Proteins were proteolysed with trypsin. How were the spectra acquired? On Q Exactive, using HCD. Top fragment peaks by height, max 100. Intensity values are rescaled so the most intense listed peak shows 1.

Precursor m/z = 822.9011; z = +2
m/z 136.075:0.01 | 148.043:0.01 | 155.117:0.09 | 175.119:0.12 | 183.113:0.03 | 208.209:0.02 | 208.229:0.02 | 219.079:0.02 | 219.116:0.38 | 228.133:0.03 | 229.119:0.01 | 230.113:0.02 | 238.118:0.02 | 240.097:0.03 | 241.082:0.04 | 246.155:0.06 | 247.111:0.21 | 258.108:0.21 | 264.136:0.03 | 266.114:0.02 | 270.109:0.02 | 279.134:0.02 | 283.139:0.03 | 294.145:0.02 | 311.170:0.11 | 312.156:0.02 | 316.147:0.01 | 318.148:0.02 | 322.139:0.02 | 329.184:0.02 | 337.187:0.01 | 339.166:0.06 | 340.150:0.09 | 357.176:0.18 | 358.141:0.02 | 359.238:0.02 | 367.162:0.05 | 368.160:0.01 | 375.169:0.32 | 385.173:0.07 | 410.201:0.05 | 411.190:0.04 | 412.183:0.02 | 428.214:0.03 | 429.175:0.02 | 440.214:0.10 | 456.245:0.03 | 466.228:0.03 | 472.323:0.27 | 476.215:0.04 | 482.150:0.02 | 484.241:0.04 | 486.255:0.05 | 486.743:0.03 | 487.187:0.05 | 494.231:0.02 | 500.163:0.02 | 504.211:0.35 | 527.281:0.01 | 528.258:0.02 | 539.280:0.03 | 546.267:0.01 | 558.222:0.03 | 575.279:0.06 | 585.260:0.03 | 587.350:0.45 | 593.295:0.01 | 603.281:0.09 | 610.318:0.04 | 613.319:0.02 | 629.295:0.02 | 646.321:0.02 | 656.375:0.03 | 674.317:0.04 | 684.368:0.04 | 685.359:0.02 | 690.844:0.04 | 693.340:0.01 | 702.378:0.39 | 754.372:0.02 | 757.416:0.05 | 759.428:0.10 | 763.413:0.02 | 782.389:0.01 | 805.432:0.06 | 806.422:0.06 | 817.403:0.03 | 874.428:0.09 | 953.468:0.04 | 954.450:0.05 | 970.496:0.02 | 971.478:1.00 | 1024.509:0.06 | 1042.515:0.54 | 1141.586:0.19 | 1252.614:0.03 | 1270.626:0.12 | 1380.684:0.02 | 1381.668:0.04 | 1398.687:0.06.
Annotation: 175.119 = y1 | 183.113 = b2-CH4SO | 219.116 = a2 | 228.133 = internal VQ | 229.119 = internal EV | 230.113 = internal QE-CO | 240.097 = internal QE-H2O | 246.155 = y2 | 247.111 = b2 | 258.108 = internal QE | 270.109 = internal PGD | 311.170 = b3-CH4SO | 339.166 = internal VQE-H2O | 357.176 = internal VQE | 358.141 = b3-NH3 | 359.238 = y3 | 375.169 = b3 | 428.214 = internal QEVA | 440.214 = b4-CH4SO | 456.245 = internal VQEV | 472.323 = y4 | 476.215 = a4 | 487.187 = b4-NH3 | 500.163 = internal PGDN[Deamidated]D | 504.211 = b4 | 539.280 = b5-CH4SO | 587.350 = y5 | 603.281 = b5 | 610.318 = b6-CH4SO | 646.321 = a6 | 674.317 = b6 | 684.368 = y6-H2O | 690.844 = y13-H2O++ | 702.378 = y6 | 817.403 = y7 | 874.428 = y8 | 953.468 = y9-H2O | 954.450 = y9-NH3 | 971.478 = y9 | 1024.509 = y10-H2O | 1042.515 = y10 | 1141.586 = y11 | 1252.614 = y12-H2O | 1270.626 = y12 | 1380.684 = y13-H2O | 1381.668 = y13-NH3 | 1398.687 = y13
Possible identities:
  M[Oxidation]VQEVAPGDN[Deamidated]DLLAR 0.99
Modified residues: oxidation on M1 and deamidation on N10
Formula: C68H113N19O26S
Calculated mass: 1643.7825 Da
Error: +3.1 ppm
Intensity explained: 79%